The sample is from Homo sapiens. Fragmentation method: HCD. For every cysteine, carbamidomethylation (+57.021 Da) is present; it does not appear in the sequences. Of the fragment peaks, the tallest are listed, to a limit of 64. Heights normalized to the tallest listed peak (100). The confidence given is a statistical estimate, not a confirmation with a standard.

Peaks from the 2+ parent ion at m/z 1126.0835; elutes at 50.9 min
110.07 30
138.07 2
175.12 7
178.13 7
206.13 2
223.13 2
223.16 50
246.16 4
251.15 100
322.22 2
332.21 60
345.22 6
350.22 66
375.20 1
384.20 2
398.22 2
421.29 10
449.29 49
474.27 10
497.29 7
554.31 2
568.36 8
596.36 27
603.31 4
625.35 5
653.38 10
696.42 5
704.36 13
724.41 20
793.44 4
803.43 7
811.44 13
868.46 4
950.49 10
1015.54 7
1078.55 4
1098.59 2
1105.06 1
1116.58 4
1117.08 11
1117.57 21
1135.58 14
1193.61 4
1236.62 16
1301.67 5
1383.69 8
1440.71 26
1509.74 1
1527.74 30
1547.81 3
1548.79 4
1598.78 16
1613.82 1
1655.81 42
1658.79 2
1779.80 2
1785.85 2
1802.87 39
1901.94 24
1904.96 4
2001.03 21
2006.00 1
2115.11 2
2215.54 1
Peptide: HLVVFGASGFTGQFVTEEVAR
Confidence in the match: very strong, 99%
Mods: none
Calculated mass: 2250.1433 Da
Intensity explained: 94%
From protein: Saccharopine dehydrogenase-like oxidoreductase (SCCPDH, Q8NBX0)
Protein's organism: Homo sapiens
Neutral mass: 2250.152 Da
Order taken from the database: H1-L2
Assigned peaks:
- y1, 175.12
- y2, 246.16
- y3, 345.22
- y4, 474.27
- y5, 603.31
- y6, 704.36
- y7, 803.43
- y8, 950.49
- y9, 1078.55
- y10, 1135.58
- y11, 1236.62
- y12, 1383.69
- y13, 1440.71
- y14, 1527.74
- y15, 1598.78
- y16, 1655.81
- y17, 1802.87
- y18, 1901.94
- y19, 2001.03
- b2, 251.15
- b3, 350.22
- b4, 449.29
- b5, 596.36
- b6, 653.38
- b7, 724.41
- b8, 811.44
- b9, 868.46
- b10, 1015.54
- b11, 1116.58
- b13, 1301.67
- b15, 1547.81
- b19, 2006.00
- y14-18, 1509.74
- y17-17, 1785.85
- b3-18, 332.21
- b8-18, 793.44
- a2, 223.16
- a3, 322.22
- a4, 421.29
- a5, 568.36
- a7, 696.42
- precursor-18^2, 1117.08
- precursor-17^2, 1117.57
- int(QFV), 375.20
- imm. H, 110.07